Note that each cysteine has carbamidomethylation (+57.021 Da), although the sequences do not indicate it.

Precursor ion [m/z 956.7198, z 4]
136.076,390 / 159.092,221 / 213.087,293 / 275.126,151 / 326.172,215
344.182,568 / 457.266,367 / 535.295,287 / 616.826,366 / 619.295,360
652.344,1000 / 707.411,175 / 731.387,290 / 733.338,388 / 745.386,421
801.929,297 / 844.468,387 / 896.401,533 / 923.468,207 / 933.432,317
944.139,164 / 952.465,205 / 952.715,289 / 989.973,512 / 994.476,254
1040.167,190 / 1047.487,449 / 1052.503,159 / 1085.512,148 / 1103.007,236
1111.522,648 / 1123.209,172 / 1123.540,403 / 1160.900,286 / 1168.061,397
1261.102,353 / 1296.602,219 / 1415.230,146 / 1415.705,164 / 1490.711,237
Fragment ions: immonium Y = 136.076, immonium W = 159.092, b2-H2O = 213.087, int(HH) = 275.126, b3-H2O = 326.172, b3 = 344.182, b4 = 457.266, b9²⁺ = 535.295, b10²⁺ = 616.826, y6 = 619.295, b11²⁺ = 652.344, b6 = 707.411, y7 = 733.338, b12²⁺ = 745.386, b13²⁺ = 801.929, b7 = 844.468, y8 = 896.401, b15²⁺ = 923.468, y17²⁺ = 933.432, precursor-NH3⁴⁺ = 952.465, precursor-NH3⁴⁺+i = 952.715, y18²⁺ = 989.973, y19²⁺ = 1047.487, y10 = 1052.503, y28³⁺ = 1085.512, y20-NH3²⁺ = 1103.007, y20²⁺ = 1111.522, y29³⁺ = 1123.209, y29³⁺+i = 1123.540, y30³⁺ = 1160.900, y21²⁺ = 1168.061, y22²⁺ = 1261.102, y26²⁺ = 1490.711
Sequence: (ac)-STLLIHHPQYAWLQDLGLREDNEGVYNGSWGGR
Confidence: confident
Modifications: acetylation on the N-terminus
Elemental formula: C171H251N49O52
Error: -0.0 ppm
Cleavages seen: 17 of 32
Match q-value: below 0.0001
Organism: Mus musculus
Precursor neutral mass: 3822.850 Da

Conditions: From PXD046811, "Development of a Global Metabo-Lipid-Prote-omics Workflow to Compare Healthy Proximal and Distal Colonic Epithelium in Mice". Source species: Mus musculus. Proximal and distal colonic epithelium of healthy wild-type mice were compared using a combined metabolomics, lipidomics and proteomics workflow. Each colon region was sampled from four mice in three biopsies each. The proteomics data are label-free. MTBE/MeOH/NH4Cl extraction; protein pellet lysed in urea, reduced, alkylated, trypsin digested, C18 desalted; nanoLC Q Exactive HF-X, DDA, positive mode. Recorded for this sample: genotype: wild type; health: healthy. Digestion enzyme: trypsin. Mass spectrometer: Q Exactive HF-X. Fragmentation method: HCD.